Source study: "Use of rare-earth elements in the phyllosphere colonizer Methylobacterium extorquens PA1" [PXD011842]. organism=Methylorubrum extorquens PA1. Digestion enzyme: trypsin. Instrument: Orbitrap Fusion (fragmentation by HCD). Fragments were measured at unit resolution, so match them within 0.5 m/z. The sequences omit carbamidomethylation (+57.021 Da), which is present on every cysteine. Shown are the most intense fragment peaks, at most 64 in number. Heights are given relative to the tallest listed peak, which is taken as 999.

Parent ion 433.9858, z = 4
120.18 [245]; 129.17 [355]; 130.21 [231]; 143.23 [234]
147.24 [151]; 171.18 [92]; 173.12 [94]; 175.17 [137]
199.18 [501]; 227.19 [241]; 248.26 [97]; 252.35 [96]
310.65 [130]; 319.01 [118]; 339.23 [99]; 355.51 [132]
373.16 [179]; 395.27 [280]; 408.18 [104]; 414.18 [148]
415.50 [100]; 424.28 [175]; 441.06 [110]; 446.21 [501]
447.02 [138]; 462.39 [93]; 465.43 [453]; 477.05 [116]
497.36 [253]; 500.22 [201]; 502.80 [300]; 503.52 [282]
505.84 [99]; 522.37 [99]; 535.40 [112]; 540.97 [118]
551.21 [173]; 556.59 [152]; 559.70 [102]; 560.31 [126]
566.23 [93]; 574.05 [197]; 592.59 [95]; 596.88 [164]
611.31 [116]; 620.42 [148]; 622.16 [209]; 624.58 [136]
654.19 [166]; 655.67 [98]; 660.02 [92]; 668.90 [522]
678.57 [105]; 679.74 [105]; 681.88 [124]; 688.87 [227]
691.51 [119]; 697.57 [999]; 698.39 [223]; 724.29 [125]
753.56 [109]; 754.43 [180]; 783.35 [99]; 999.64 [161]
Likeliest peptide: LLLGPGRKDESGDFTK
Confidence in the match: 99%
Modified residues: none; Elemental formula: C76H125N21O25; Backbone bonds with an ion: 10 of 15; Organism: Methylorubrum extorquens; Measured neutral mass: 1731.914 Da
Ions assigned: 147.24 [y1 +K] | 248.26 [y2 +T] | 395.27 [y3 +F] | 654.19 [y6 +SGD] | 783.35 [y7 +E] | 620.42 [y11^2] | 668.90 [y12^2 +P] | 446.21 [y12^3] | 697.57 [y13^2 +G] | 465.43 [y13^3] | 502.80 [y14^3 +L] | 227.19 [b2 +LL] | 551.21 [b6] | 129.17 [y1-18] | 199.18 [a2] | 120.18 [imm(F)]